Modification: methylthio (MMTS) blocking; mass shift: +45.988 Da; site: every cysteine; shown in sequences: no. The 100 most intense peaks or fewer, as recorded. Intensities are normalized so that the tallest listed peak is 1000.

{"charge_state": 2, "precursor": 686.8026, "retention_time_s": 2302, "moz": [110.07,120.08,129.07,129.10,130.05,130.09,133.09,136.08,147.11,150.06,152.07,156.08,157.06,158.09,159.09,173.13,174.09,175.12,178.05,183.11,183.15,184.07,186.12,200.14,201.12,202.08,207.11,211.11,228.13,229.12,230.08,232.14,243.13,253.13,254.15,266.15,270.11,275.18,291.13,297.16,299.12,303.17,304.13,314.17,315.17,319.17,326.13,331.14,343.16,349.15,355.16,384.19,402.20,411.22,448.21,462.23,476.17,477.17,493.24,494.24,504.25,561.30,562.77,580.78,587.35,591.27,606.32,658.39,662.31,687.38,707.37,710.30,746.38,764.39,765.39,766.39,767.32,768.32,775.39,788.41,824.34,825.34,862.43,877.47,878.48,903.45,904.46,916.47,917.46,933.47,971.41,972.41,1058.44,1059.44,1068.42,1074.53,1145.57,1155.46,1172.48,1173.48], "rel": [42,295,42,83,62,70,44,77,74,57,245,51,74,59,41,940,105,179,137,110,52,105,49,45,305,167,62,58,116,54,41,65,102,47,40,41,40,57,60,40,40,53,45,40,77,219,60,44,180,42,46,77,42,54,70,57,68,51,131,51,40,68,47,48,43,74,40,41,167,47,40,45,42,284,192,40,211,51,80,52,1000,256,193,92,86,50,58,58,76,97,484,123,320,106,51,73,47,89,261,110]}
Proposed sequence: SLNSFGGCLEGSR
Estimated probability: 99%
Mods: only the fixed ones
Formula: C55H89N17O20S2
Precursor mass error: -0.3 ppm
Taxon: Homo sapiens
Observed mass: 1371.591 Da
Stretches of unproven order: S1-L2, G11-S12
Fragment annotation: 120.08: imm F | 158.09: y1-NH3 | 173.13: a2 | 174.09: int NS-CO | 175.12: y1 | 183.11: b2-H2O | 184.07: int NS-H2O | 200.14: int LN-CO | 201.12: b2 | 202.08: int NS | 228.13: int LN | 243.13: int LE | 297.16: b3-H2O | 315.17: b3 | 319.17: y3 | 331.14: int NSF-H2O | 349.15: int NSF | 384.19: b4-H2O | 402.20: b4 | 448.21: y4 | 462.23: int LNSF | 561.30: y5 | 710.30: y6 | 767.32: y7 | 768.32: y7 M+1 | 824.34: y8 | 825.34: y8 M+1 | 971.41: y9 | 972.41: y9 M+1 | 1058.44: y10 | 1059.44: y10 M+1 | 1155.46: y11-NH3 | 1172.48: y11 | 1173.48: y11 M+1

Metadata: Species in the dataset: Caenorhabditis elegans and Homo sapiens. Experimental condition: strain: HEK293; material: cells; genotype: HA::AdipoR2 stable expression; extract: anti-HA immunoprecipitate; method: Q Exactive HF, HCD. The sample was digested using trypsin. Dissociation method: HCD.